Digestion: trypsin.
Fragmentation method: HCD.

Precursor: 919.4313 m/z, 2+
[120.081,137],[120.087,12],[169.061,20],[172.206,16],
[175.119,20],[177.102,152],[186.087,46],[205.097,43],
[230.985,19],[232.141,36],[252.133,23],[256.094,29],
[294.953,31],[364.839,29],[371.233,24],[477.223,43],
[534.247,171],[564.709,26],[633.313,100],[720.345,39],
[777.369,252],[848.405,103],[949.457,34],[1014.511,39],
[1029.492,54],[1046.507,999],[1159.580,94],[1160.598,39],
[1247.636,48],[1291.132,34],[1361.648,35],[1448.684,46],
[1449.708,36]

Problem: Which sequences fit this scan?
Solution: GFGQSN(deam)SLPTAGSVGGGMGR (99%)

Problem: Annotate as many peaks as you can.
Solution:
- y_12, 1046.507
- y_9, 777.369
- y_6, 534.247
- a_2, 177.102
- imm F, 120.081
- y_10, 848.405
- y_7, 633.313
- y_13, 1159.580
- y_16, 1448.684
- internal-GQ, 186.087
- y_5, 477.223
- b_2, 205.097
- y_8, 720.345
- y_2, 232.141
- b_15, 1361.648
- y_11, 949.457
- y_1, 175.119

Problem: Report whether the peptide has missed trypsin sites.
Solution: None.

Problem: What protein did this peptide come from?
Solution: Protein Smaug homolog 1 (SAMD4A, Q9UPU9), residues 574 to 593.